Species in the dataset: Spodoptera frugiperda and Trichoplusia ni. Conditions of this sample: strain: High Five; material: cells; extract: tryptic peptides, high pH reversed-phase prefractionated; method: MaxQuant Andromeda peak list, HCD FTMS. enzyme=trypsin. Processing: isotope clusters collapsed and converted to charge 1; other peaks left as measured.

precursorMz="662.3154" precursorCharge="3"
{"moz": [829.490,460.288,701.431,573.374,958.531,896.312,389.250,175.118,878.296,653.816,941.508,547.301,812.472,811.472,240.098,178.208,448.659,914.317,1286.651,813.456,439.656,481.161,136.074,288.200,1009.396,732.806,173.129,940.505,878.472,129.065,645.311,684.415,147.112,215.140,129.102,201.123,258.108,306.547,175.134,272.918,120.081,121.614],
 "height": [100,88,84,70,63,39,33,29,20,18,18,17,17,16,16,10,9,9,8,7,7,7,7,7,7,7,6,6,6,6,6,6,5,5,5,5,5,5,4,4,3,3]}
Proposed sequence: TSM[+15.9949]M[+15.9949]EGTGSLEQQLATLR
Certainty: secure, 99%
Monoisotopic mass: 1983.9241 Da; Explained intensity: 78%; Bonds covered: 9 of 17; Species: Trichoplusia ni; Observed mass: 1983.924 Da; Residues the ladder does not order: T1-S9
Fragment ions: y1 +R 175.118; y2 +L 288.200; y3 +T 389.250; y4 +A 460.288; y5 +L 573.374; y6 +Q 701.431; y7 +Q 829.490; y8 +E 958.531; b9 914.317; y7-H2O 811.472; y8-NH3 941.508; b9-H2O 896.312; b10-H2O 1009.396; int(SL-CO) 173.129; int(SL) 201.123; int(TL) 215.140; int(EQ-H2O) 240.098; int(EQ) 258.108; y7-H2O iso1 812.472